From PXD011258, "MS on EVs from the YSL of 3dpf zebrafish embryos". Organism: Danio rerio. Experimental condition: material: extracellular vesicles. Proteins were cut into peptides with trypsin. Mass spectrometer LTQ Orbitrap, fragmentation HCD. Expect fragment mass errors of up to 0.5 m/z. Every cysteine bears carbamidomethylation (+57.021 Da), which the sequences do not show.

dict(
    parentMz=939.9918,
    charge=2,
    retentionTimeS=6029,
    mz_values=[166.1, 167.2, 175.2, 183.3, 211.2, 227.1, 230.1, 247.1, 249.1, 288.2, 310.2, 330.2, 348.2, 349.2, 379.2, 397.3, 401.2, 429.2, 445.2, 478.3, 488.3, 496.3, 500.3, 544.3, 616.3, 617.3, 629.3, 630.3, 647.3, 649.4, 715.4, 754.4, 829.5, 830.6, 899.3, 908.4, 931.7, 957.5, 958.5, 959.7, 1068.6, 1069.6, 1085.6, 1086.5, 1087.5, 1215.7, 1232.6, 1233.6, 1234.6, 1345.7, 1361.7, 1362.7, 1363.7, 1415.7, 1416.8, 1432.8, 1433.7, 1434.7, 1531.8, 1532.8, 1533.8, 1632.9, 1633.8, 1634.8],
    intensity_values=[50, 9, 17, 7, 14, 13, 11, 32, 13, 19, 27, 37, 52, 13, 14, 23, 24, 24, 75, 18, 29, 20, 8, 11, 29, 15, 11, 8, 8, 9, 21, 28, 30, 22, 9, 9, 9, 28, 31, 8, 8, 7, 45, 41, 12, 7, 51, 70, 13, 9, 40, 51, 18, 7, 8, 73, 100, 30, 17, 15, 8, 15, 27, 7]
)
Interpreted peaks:
ion	m/z
y1+ +R	175.2
y2+ +L	288.2
y3+ +I	401.2
y4+ +S	488.3
y5+ +Q	616.3
y6+ +V	715.4
y7+ +N	829.5
y8+ +Q	957.5
y9+ +Q	1085.6
y10+ +F	1232.6
y11+ +E	1361.7
y12+ +A	1432.8
y13+ +V	1531.8
y14+ +T	1632.9
b2+ +VM(+15.99)	247.1
b3+ +T	348.2
b6+ +VAE	647.3
y9-NH3+	1068.6
y10-NH3+	1215.7
y12-NH3+	1415.7
b3-H2O+	330.2
b4-H2O+	429.2
b5-H2O+	500.3
b6-H2O+	629.3
y5+ isotope	617.3
y13+ isotope	1532.8
Shortlist:
* VM(+15.99)TVAEFQQNVQSILR (0.99)
Molecular formula: C81H135N23O26S
Precursor mass error: +1.1 ppm
Backbone bonds with an ion: 14 of 15
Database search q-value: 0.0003
Order taken from the database: V1-M2